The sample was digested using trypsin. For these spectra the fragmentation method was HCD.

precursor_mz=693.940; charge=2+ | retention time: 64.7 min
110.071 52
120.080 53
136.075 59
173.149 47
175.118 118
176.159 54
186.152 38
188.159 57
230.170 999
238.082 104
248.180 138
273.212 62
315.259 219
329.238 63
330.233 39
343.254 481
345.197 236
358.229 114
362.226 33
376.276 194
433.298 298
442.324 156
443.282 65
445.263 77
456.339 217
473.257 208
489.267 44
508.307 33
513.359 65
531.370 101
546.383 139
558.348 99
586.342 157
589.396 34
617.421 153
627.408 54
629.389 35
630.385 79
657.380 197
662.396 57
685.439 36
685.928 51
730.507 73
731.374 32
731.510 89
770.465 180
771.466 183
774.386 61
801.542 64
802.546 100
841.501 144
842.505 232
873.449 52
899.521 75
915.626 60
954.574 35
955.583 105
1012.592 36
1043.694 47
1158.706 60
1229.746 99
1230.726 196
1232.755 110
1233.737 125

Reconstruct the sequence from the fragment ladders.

In neutral form, the 2+ precursor at m/z 693.940 has a mass of 1385.865 Da.

y series | from C-terminus | start H2O + H+ (19.018):
y1 376.276: +357.258 = K(+229.16)
y2 433.298: +57.022 = G
y3 546.383: +113.085 = L/I
y4 617.421: +71.038 = A
y5 730.507: +113.086 = L/I
y6 801.542: +71.035 = A
End of the y ladder to MH+: 585.33 = an unread stretch

b ions read from the N-terminal end; the starting point is a proton (1.007):
b1 345.197: +344.190 = D with the terminal +229.16
b2 473.257: +128.060 = Q
b3 586.342: +113.085 = L/I
b4 657.380: +71.038 = A
b5 770.465: +113.085 = L/I
b6 841.501: +71.036 = A
Gap from the last b ion to MH+ - H2O: 527.36 = an unread stretch

The matching sequence is [TMT6plex]-DQLALAIGK[TMT6plex], which has a calculated mass of 1385.865 Da. These steps cannot tell L from I.

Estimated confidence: 99%
Labelled peaks: whole tag = 230.17, b1 = 345.20, y1 = 376.28, y2 = 433.30, a2 = 445.26, b2 = 473.26, y3 = 546.38, a3 = 558.35, b3 = 586.34, y4 = 617.42, a4 = 629.39, b4 = 657.38, y5 = 730.51, b5 = 770.47, y6 = 801.54, b6 = 841.50